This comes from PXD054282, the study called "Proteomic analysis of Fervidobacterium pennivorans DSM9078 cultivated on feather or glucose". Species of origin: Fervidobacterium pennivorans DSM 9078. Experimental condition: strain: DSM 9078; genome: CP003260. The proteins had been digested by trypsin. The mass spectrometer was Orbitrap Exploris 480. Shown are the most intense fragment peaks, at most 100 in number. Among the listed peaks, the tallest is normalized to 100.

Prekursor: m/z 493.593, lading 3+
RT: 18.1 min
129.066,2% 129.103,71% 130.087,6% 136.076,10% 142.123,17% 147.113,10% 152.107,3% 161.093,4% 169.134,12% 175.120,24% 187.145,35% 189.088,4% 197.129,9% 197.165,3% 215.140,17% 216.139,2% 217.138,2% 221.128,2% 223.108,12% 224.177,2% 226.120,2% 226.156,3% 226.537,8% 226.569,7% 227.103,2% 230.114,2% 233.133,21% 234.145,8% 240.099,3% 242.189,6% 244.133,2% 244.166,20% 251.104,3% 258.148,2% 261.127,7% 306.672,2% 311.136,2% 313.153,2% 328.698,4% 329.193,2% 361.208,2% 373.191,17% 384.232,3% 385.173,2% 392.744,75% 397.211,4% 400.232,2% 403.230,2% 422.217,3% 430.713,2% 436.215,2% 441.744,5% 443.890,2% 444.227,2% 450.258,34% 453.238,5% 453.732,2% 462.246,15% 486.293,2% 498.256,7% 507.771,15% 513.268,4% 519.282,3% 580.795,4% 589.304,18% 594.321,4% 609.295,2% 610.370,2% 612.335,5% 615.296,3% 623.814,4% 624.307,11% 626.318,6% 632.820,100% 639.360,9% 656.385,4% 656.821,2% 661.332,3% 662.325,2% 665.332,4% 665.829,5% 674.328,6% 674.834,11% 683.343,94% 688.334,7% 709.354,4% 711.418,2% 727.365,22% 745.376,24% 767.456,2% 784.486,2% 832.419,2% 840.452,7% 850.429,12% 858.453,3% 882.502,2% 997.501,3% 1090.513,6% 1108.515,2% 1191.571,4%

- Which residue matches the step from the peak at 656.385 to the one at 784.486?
  The residue mass of lysine (K) is 128.095, which matches the gap of 128.101.

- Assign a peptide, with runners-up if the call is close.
  ITSYDDKPRVER
Conf.: 99%

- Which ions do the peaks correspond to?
  136.076 imm. Y | 161.093 internal TS-CO | 175.120 y_1 | 187.145 a_2 | 189.088 internal TS | 197.129 b_2-H2O | 215.140 b_2 | 223.108 internal SY-CO | 226.156 internal KP | 251.104 internal SY | 328.698 y_5 2+ | 384.232 y_6-NH3 2+ | 392.744 y_6 2+ | 403.230 y_3 | 422.217 y_10 3+ | 441.744 y_7-NH3 2+ | 450.258 y_7 2+ | 507.771 y_8 2+ | 580.795 y_9-NH3 2+ | 589.304 y_9 2+ | 623.814 y_10-H2O 2+ | 624.307 y_10-NH3 2+ | 632.820 y_10 2+ | 639.360 y_5-NH3 | 656.385 y_5 | 674.834 y_11-NH3 2+ | 683.343 y_11 2+ | 767.456 y_6-NH3 | 784.486 y_6 | 997.501 y_8-NH3
Probably co-isolated: M(ox)LTQTYSK/2 at m/z 494.25, with 147.113 y_1 | 234.145 y_2 | 261.127 b_2 | 397.211 y_3 | 498.256 y_4 | 626.318 y_5 | 727.365 y_6 | 840.452 y_7